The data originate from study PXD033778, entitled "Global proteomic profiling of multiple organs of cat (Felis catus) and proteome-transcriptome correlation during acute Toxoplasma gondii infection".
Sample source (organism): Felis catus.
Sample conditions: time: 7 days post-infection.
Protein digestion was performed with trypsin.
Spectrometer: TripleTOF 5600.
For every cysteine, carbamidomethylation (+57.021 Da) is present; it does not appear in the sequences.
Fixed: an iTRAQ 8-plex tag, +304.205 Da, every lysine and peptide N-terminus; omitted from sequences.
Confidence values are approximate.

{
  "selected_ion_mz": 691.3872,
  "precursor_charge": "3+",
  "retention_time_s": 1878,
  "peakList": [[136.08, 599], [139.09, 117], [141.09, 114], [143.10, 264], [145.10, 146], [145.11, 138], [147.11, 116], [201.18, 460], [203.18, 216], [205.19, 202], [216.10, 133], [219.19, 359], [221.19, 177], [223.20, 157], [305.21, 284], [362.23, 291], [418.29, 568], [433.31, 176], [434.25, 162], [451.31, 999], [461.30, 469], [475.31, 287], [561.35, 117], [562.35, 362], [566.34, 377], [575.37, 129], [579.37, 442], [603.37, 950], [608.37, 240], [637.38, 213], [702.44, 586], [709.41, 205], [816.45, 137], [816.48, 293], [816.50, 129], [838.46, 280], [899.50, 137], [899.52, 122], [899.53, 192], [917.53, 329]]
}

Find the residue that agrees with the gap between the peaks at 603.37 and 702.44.
Measured gap 99.07 versus residue mass 99.07: a match to valine (V).

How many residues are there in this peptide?
The peptide has 13 residues.

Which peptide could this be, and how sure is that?
LGQVNTYADNLQK - 99%

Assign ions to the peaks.
136.08 -> imm(Y), 216.10 -> int. NT, 305.21 -> intact tag, 418.29 -> b1, 433.31 -> y1-18, 451.31 -> y1, 475.31 -> b2, 562.35 -> y2-17, 575.37 -> a3, 579.37 -> y2, 603.37 -> b3, 702.44 -> b4, 816.48 -> b5, 899.52 -> b6-18, 917.53 -> b6

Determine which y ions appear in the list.
y1 and y2.

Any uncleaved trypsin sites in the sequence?
It has none.

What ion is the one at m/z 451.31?
That's y1 at m/z 451.31, in other words the last residue (K), charge 1+.